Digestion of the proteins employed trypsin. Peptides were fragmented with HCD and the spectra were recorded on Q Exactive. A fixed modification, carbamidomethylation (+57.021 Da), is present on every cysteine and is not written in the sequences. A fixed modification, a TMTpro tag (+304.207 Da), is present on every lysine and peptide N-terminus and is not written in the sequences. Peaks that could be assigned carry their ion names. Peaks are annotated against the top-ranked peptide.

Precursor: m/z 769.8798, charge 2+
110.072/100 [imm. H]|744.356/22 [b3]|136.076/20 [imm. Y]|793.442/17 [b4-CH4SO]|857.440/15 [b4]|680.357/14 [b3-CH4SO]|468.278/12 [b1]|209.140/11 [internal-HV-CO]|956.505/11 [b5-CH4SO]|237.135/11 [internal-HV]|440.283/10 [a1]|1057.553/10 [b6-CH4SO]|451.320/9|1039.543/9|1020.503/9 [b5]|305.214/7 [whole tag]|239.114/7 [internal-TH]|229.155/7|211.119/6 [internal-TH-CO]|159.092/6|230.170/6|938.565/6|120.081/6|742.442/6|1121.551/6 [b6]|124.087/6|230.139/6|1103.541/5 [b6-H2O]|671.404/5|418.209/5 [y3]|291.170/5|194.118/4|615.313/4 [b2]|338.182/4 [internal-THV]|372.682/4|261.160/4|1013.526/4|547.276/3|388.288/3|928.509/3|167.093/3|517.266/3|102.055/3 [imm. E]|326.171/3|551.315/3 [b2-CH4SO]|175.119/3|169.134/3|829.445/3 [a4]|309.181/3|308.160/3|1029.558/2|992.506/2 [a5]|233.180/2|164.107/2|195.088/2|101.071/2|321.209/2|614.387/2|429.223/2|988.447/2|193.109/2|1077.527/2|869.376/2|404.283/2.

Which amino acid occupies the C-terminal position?
Tyrosine [Y].

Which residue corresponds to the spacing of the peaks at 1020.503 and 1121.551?
Here the gap is 101.048, a match for threonine (T) with its residue mass of 101.048.

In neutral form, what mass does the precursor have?
1537.745 Da, the result of (m/z minus 1.00728) times 2.

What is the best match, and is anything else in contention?
YM(ox)ELYTHVY
Posterior probability: 99%

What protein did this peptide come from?
Cullin-1 (CUL1, Q13616), residues 42 to 50.

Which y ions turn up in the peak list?
y3.

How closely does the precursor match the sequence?
Error +0.2 ppm vs. calculated m/z 769.8797.